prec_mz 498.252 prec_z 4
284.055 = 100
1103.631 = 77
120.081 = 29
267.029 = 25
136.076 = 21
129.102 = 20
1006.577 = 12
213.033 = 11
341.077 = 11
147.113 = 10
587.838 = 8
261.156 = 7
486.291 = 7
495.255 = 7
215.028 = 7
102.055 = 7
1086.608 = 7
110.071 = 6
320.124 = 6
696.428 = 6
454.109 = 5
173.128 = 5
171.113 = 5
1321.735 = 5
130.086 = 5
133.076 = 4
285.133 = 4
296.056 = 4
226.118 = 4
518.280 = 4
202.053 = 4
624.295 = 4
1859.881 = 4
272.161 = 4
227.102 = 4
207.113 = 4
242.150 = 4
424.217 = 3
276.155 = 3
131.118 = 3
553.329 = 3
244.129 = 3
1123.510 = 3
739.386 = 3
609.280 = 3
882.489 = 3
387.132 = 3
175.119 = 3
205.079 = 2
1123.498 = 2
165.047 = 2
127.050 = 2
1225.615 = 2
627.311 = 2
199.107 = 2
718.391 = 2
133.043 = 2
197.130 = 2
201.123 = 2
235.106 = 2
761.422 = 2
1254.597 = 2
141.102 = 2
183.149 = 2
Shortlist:
1. IQFHNVKPEC[Carbamidomethyl]LEAYNK (confidence 99%)
Molecular formula: C89H136N24O26S
Calculated monoisotopic mass: 1988.9778 Da
Explained intensity: 27%
Protein match: Protein NipSnap homolog 2 (nipsnap2, Q9PU58)
Organism: Danio rerio
Observed mass: 1988.979 Da
Order not shown by the fragments: I1-Q2, F3-V6, P8-C10
Interpreted peaks:
* 147.113 = y1
* 261.156 = y2
* 424.217 = y3
* 495.255 = y4
* 624.295 = y5
* 1123.510 = y9
* 242.150 = b2
* 739.386 = b6
* 627.311 = b10++
* 129.102 = y1-H2O
* 130.086 = y1-NH3
* 244.129 = y2-NH3
* 1859.881 = y15-NH3
* 387.132 = int. PEC[Carbamidomethyl]
* 102.055 = immonium E
* 110.071 = immonium H
* 120.081 = immonium F
* 133.043 = immonium C(cam)
* 136.076 = immonium Y

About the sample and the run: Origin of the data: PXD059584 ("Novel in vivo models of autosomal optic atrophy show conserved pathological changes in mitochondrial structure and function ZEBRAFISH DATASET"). The specimen is from Danio rerio. Conditions of this sample: material: larval heads. Proteolysis was carried out with trypsin. Data were collected on Q Exactive. Peaks come from MaxQuant's processed lists, in which most multiply charged fragments are given as 1+.